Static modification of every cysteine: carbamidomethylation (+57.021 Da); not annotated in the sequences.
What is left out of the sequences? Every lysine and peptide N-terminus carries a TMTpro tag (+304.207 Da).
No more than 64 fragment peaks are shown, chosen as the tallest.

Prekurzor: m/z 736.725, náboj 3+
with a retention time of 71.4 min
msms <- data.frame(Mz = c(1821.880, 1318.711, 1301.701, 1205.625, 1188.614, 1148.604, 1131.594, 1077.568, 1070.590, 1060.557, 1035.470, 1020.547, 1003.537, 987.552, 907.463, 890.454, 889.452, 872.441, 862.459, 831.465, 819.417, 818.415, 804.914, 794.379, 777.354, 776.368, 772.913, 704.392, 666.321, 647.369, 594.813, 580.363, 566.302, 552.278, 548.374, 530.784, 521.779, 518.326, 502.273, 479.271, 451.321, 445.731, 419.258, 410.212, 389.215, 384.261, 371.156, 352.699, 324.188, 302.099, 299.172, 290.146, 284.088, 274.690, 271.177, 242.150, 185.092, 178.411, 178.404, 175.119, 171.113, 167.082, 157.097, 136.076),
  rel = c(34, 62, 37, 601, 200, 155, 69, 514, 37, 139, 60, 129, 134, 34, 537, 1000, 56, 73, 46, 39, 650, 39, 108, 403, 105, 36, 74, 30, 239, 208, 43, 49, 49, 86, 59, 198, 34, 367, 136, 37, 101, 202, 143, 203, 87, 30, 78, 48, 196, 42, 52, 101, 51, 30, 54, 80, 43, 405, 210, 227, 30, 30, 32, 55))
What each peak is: 890.454: b6 | 819.417: b5 | 1205.625: y11 | 907.463: y7 | 1077.568: y9 | 794.379: y6 | 518.326: b2 | 666.321: y5 | 175.119: y1 | 647.369: b3 | 1188.614: b10 | 1148.604: y10 | 419.258: b1 | 1060.557: b8 | 1003.537: b7 | 1020.547: y8 | 777.354: y6-NH3 | 290.146: y2 | 389.215: y3 | 552.278: y4 | 242.150: int(LQ) | 872.441: b6-H2O | 1131.594: b9 | 1318.711: y12 | 889.452: y7-H2O | 136.076: imm(Y) | 299.172: int(LGAG) | 284.088: int(EGD-H2O) | 862.459: a6 | 302.099: int(EGD) | 1301.701: b11 | 776.368: y6-H2O | 171.113: int(LG) | 704.392: b4
Suggested sequence: NVEGDALGAGLLQNYVDR
Confidence in the match: 99%
Mods: only the fixed ones; Chemical formula: C89[13C]7H155N25[15N]2O32; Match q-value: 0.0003; Organism: Homo sapiens; Measured neutral mass: 2207.153 Da; Cleavage: one end was not made by the enzyme; Residues the ladder does not order: none

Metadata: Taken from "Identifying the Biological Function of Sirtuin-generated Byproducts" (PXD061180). The biological material was derived from Homo sapiens. Conditions of this sample: strain: HCT116; material: cell lysate; extract: soluble fraction after 48-58 °C heat gradient; multiplexed treatments: water control, O-acetyl-ADP-ribose, ADP-ribose, nicotinamide, NAD, AMP (1 mM each). Proteins were cut into peptides with trypsin. Recorded with HCD fragmentation (instrument: Orbitrap Fusion Lumos).